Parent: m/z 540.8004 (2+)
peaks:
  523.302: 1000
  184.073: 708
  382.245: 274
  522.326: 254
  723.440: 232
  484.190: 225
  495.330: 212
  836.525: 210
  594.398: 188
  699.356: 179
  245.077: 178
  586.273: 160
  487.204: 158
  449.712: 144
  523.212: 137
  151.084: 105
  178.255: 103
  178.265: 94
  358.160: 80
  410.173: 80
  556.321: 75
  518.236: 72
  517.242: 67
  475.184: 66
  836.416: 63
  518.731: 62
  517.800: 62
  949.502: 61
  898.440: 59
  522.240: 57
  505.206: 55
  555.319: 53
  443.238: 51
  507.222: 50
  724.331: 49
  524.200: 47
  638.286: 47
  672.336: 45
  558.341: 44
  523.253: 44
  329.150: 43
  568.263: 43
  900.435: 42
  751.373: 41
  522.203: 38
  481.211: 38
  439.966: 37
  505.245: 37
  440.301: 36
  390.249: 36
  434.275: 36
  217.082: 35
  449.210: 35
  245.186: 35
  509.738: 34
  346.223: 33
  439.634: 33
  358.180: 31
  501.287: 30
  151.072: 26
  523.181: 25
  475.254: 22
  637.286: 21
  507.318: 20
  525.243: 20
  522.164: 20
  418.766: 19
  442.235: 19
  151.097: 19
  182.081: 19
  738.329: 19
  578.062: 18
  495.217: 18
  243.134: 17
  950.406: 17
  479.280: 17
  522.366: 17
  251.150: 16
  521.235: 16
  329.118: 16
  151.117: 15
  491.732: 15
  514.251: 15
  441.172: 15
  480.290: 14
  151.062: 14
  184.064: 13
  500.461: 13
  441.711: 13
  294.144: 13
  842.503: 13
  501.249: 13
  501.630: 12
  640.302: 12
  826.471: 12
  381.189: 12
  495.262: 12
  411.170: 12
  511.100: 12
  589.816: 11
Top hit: DELEVIHLI
Match confidence: very high, 99%
Modifications: none
Theoretical neutral mass: 1079.5863 Da
Explained intensity: 30%
Cleavages seen: 7 of 8
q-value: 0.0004
Species: Homo sapiens
Observed mass: 1079.586 Da
Order not fixed by the main ion series: D1-E2
Annotation:
m/z 217.082: a2
m/z 245.077: b2
m/z 245.186: y2
m/z 358.160: b3
m/z 382.245: y3
m/z 418.766: y7²⁺
m/z 475.254: b8²⁺
m/z 487.204: b4
m/z 495.330: y4
m/z 568.263: b5-H2O
m/z 586.273: b5
m/z 594.398: y5
m/z 699.356: b6
m/z 723.440: y6
m/z 836.416: b7
m/z 836.525: y7
m/z 949.502: b8

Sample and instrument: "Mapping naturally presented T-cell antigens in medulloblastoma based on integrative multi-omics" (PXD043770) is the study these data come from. The sample was obtained from Homo sapiens. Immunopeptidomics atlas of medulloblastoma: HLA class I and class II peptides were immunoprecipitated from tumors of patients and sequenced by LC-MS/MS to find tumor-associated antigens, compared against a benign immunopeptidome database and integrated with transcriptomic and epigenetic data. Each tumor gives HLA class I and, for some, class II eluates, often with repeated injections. Sample conditions: material: brain tumor tissue; clinical group: medulloblastoma; extract: HLA class I immunoprecipitation (W6/32). No protease was added before measurement. Spectra from Orbitrap Fusion Lumos, fragmentation method CID.